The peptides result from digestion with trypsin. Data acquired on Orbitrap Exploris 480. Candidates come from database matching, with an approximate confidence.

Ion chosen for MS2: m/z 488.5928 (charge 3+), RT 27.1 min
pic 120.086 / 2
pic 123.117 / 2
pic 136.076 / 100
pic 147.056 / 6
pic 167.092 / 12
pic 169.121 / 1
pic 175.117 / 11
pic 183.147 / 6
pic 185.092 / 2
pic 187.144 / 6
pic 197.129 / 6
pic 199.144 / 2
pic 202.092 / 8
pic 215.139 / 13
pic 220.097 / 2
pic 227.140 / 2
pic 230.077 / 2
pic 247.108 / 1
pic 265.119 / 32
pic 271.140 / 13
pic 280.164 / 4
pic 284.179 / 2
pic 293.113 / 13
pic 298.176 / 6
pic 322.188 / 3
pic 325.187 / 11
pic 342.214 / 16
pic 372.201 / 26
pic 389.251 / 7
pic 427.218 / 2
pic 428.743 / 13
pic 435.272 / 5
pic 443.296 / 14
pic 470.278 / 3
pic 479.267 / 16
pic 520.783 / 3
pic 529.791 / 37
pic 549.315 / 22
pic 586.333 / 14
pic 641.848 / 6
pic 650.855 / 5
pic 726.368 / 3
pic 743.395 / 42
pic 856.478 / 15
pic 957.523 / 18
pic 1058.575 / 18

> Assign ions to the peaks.
136.076: immonium Y | 175.117: y1 | 187.144: internal IT-CO | 197.129: internal IT-H2O | 215.139: internal IT | 265.119: a2 | 293.113: b2 | 322.188: y2 | 372.201: y5++ | 428.743: y6++ | 435.272: y3 | 479.267: y7++ | 520.783: y8-H2O++ | 529.791: y8++ | 549.315: y4 | 586.333: y9++ | 641.848: y10-H2O++ | 650.855: y10++ | 726.368: y5-NH3 | 743.395: y5 | 856.478: y6 | 957.523: y7 | 1058.575: y8

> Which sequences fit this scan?
YEITTIH(cam)NLFR
Est. probability: 90%

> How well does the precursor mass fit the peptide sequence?
Calculated m/z 488.5929 implies an error of -0.2 ppm.